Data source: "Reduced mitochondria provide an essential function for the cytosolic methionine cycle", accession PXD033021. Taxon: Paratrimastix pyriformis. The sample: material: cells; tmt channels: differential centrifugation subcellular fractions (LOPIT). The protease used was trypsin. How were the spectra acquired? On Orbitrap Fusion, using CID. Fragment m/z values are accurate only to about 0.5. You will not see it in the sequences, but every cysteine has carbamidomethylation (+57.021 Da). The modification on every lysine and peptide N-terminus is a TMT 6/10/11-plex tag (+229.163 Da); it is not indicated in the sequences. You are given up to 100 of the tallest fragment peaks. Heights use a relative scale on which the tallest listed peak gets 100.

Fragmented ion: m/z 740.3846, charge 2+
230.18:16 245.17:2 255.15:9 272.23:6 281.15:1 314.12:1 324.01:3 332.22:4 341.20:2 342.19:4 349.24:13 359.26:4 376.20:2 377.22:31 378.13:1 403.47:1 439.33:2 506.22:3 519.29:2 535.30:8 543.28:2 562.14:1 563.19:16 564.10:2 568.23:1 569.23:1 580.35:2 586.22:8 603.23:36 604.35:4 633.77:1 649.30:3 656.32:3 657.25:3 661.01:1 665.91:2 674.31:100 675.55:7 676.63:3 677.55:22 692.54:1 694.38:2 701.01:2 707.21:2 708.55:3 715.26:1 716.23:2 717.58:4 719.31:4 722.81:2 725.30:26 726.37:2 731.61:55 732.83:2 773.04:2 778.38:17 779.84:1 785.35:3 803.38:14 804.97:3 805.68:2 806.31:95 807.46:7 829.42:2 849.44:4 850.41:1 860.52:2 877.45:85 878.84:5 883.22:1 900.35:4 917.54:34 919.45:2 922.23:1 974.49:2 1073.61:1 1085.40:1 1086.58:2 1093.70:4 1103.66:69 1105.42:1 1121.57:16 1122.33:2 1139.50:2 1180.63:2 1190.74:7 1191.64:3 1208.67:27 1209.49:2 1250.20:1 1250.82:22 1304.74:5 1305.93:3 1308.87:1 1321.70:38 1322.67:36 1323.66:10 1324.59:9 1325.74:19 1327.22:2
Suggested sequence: FWNEAPFSPR [firm]
Modified residues: only the fixed ones
Formula: C68[13C]4H99N16[15N]O17
Calculated mass: 1478.7509 Da
Matched intensity: 71%
Bonds covered: 8 of 9
Source protein: Integral membrane protein (PAPYR_6444, A0ABQ8UJP0)
Order not shown by the fragments: P9-R10
Ion assignments:
- y(2) +PR, 272.23
- y(3) +S, 359.26
- y(4) +F, 506.22
- y(5) +P, 603.23
- y(6) +A, 674.31
- y(7) +E, 803.38
- y(8) +N, 917.54
- y(9) +W, 1103.66
- b(1) +F, 377.22
- b(2) +W, 563.19
- b(3) +N, 677.55
- b(4) +E, 806.31
- b(5) +A, 877.45
- b(6) +P, 974.49
- b(7) +F, 1121.57
- b(8) +S, 1208.67
- y(2)-NH3, 255.15
- y(3)-H2O, 341.20
- y(3)-NH3, 342.19
- y(5)-NH3, 586.22
- y(6)-H2O, 656.32
- y(7)-H2O, 785.35
- y(8)-NH3, 900.35
- b(8)-H2O, 1190.74
- a(1), 349.24
- a(2), 535.30
- a(3), 649.30
- a(4), 778.38
- a(5), 849.44
- a(8), 1180.63
- prec-H2O²⁺, 731.61
- b(1)+i, 378.13
- b(2)+i, 564.10
- y(5)+i, 604.35
- b(4)+i, 807.46
- b(8)+i, 1209.49